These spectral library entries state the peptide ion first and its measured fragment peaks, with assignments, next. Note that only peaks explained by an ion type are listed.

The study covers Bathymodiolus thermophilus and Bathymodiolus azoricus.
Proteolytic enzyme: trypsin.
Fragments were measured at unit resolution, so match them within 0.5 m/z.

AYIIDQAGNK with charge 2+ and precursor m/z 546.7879
[207.13, 15] a2+
[235.16, 22] b2+
[261.21, 7] y2+
[318.31, 4] y3+
[348.35, 25] b3+
[430.03, 17] y8++
[433.44, 5] a4+
[461.39, 19] b4+
[462.36, 3] b4+ 13C
[511.41, 7] y9++
[517.35, 8] y5+
[538.00, 100] p-H2O++
[576.39, 5] b5+
[615.45, 5] y6-NH3+
[632.40, 53] y6+
[633.37, 12] y6+ 13C
[704.53, 5] b6+
[745.49, 63] y7+
[746.46, 19] y7+ 13C
[775.60, 5] b7+
[858.57, 42] y8+
[859.53, 14] y8+ 13C
[946.60, 4] b9+
Match confidence: 99%